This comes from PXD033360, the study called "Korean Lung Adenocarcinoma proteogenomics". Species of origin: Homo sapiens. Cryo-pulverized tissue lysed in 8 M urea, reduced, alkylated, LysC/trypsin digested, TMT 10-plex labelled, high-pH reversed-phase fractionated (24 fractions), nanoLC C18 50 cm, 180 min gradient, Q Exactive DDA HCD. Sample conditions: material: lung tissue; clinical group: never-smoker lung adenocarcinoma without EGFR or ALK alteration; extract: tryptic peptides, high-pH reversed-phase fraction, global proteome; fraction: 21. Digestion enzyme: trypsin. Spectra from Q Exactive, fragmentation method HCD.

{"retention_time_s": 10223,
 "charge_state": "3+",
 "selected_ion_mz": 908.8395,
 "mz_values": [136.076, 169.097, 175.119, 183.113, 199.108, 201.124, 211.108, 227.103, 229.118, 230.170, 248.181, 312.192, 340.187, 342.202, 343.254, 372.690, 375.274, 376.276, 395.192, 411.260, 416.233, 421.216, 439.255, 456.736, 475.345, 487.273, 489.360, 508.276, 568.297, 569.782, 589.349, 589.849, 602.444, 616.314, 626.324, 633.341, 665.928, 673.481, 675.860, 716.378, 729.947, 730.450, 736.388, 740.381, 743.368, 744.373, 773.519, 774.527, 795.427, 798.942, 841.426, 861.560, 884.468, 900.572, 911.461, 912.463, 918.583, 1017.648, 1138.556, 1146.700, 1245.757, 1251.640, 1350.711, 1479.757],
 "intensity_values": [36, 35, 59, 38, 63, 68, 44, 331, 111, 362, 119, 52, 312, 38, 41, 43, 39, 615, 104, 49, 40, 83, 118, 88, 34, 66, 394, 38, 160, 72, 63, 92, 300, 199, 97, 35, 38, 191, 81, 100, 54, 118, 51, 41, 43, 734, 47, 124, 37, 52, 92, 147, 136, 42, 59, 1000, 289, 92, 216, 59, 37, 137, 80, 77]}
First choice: [TMT6plex]-GEAEQPAPELVEVEVGSTALLK[TMT6plex] (near certain)
PTMs: a TMT 6/10/11-plex tag on the N-terminus and a TMT 6/10/11-plex tag on K22; Chemical formula: C115[13C]8H204N26[15N]2O40; Monoisotopic mass: 2723.4999 Da; Share of listed intensity explained: 81%; Cleavages seen: 19 of 21; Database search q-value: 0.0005; Protein match: Cell surface glycoprotein MUC18 (MCAM, P43121); Protein positions: 26-47; Species: Homo sapiens; Precursor neutral mass: 2723.497 Da; Termini: one end was not made by the enzyme; Stretches of unproven order: G1-E2, P8-E9
Annotation: 912.46 is b7, 744.37 is b5, 376.28 is y1, 489.36 is y2, 230.17 is cleaved tag, 227.10 is internal-PE, 340.19 is internal-PEL, 602.44 is y3, 918.58 is y7, 1138.56 is b9, 616.31 is b4, 673.48 is y4, 568.30 is internal-PELVE, 861.56 is y6, 1251.64 is b10, 884.47 is a7, 774.53 is y5, 439.26 is internal-PELV, 229.12 is internal-VE, 395.19 is internal-PAPE, 716.38 is a5, 1017.65 is y8, 841.43 is b6, 1350.71 is b11, 1479.76 is b12, 201.12 is internal-VE-28, 487.27 is b3, 199.11 is internal-PE-28, 1146.70 is y9, 211.11 is internal-VE-18, 900.57 is y7-18, 416.23 is b2, 342.20 is internal-ELV, 508.28 is internal-PAPEL, 1245.76 is y10, 169.10 is internal-PA